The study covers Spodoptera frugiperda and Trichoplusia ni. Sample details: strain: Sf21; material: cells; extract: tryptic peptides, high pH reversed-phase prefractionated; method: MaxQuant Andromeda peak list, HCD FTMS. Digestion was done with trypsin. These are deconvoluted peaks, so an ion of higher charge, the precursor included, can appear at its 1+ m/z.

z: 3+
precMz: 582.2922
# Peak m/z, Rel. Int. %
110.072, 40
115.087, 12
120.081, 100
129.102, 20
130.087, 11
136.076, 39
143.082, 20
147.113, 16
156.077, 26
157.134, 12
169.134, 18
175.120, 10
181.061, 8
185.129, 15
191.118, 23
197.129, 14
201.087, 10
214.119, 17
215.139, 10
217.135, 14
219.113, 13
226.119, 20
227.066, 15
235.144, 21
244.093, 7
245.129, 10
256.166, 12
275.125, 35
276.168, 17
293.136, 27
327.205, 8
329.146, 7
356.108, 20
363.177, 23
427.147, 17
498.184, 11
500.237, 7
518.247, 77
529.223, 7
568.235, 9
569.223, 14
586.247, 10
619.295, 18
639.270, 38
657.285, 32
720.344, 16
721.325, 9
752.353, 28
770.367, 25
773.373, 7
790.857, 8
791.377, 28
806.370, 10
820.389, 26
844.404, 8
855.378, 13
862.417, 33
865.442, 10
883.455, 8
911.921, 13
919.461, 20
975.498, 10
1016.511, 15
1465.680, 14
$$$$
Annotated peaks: 110.07: Imm-H; 115.09: internal AA-CO; 143.08: internal AA; 156.08: y1; 157.13: internal AL-CO; 185.13: internal AL; 201.09: internal EA; 214.12: internal AAA; 226.12: internal PQ; 227.07: b2-NH3; 244.09: b2; 256.17: internal AAL; 275.13: y2-H2O; 293.14: y2; 327.21: internal AAAL; 356.11: b3-NH3; 363.18: internal PQH; 427.15: b4-NH3; 498.18: b5-NH3; 500.24: y4-H2O; 518.25: y4; 568.24: b6-H2O; 569.22: b6-NH3; 586.25: b6; 619.30: y5; 639.27: b7-H2O; 657.29: b7; 720.34: y6; 752.35: b8-H2O; 770.37: b8; 773.37: y7-H2O; 791.38: y7; 844.40: y8-H2O; 862.42: y8; 865.44: b9-H2O; 883.46: b9; 975.50: y9
Ranked matches:
1. QDEAAAALLAATTPQHH	0.99
Precursor mass error: +0.4 ppm
Share of listed intensity explained: 60%
Backbone bonds with an ion: 11 of 16
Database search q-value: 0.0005
Order not fixed by the main ion series: Q1-D2, E3-A6, P14-Q15